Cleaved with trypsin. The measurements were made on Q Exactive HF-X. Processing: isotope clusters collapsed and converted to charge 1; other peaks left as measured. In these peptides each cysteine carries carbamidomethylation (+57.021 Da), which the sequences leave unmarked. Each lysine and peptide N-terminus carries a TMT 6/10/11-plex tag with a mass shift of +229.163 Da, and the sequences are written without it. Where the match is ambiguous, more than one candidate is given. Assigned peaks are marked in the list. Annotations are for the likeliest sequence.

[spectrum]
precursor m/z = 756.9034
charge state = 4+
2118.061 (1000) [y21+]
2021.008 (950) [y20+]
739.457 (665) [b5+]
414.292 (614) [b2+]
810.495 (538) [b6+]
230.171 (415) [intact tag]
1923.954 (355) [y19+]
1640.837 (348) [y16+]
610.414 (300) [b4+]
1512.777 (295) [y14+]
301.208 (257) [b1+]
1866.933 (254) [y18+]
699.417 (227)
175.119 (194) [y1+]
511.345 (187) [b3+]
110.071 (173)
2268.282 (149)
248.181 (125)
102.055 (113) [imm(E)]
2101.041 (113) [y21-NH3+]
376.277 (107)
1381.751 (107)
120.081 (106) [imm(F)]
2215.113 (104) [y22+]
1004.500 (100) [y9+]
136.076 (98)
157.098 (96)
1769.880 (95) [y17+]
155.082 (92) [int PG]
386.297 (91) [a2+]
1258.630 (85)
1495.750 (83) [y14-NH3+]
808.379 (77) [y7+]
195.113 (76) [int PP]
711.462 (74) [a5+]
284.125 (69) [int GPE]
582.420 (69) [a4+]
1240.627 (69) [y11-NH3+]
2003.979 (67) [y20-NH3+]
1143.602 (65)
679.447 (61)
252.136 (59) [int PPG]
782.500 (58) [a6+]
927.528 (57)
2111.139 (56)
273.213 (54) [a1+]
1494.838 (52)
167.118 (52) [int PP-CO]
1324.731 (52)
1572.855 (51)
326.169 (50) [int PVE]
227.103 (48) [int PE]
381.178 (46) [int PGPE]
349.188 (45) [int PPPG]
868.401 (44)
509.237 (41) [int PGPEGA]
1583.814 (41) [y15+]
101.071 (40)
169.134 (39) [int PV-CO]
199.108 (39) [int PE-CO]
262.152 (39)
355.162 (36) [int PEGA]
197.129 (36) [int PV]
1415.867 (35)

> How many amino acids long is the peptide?
Number of residues: 28.

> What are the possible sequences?
1. ALPVEAPPPGPEGAPSAPRPVPGACFTR (secure, 99%)

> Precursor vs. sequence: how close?
Error in ppm: -0.3 (calculated m/z 756.9036).

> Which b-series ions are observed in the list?
b1, b2, b3, b4, b5 and b6.

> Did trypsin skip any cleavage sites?
No.

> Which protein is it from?
Protein adenylyltransferase SelO, mitochondrial (SELENOO, Q9BVL4), residues 57 to 84.